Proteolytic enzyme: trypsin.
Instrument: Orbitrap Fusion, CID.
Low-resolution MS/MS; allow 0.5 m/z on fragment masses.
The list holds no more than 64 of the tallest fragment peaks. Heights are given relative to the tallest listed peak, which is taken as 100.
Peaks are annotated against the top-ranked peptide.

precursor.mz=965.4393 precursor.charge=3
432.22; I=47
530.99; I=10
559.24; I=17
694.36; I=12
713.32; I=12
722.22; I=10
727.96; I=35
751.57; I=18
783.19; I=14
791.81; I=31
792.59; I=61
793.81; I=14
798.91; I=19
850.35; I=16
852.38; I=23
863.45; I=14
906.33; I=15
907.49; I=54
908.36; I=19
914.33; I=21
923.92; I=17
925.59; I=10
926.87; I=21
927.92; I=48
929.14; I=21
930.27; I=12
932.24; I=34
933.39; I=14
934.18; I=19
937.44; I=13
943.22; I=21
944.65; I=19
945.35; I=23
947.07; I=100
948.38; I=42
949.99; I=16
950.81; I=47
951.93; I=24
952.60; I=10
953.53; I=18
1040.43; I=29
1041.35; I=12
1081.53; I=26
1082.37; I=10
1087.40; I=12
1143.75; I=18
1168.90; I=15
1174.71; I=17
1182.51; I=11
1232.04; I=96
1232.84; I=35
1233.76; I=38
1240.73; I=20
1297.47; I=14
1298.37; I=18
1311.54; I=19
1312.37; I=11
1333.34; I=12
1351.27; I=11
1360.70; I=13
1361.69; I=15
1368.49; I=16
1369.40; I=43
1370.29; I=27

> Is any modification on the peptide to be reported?
The answer is yes: a TMT 6/10/11-plex tag on the N-terminus and acetylation on K20.

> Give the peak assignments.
[(432.22, "y3"), (694.36, "y5"), (852.38, "y7"), (953.53, "y8"), (1040.43, "y9"), (1298.37, "y11"), (727.96, "y12(2+)"), (792.59, "y13(2+)"), (907.49, "y15(2+)"), (1087.40, "y18(2+)"), (1168.90, "y19(2+)"), (1297.47, "y21(2+)"), (559.24, "b3"), (722.22, "b4"), (952.60, "b6"), (1081.53, "b7"), (1182.51, "b8"), (1311.54, "b9"), (798.91, "b11(2+)"), (863.45, "b12(2+)"), (927.92, "b13(2+)"), (1174.71, "b18(2+)"), (1232.04, "b19(2+)"), (1360.70, "b21(2+)"), (1041.35, "y9 M+1"), (1082.37, "b7 M+1"), (1312.37, "b9 M+1")]

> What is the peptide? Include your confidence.
(tmt)-AEEYTEETEEREESTTGFDK(ac)SR
Assignment confidence: almost certain, 99%

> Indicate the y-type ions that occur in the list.
y3, y5, y7, y8, y9, y11, y12, y13, y15, y18, y19 and y21.

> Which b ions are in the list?
b3, b4, b6, b7, b8, b9, b11, b12, b13, b18, b19 and b21.

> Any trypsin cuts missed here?
No cut occurred after R11, so the count is 1.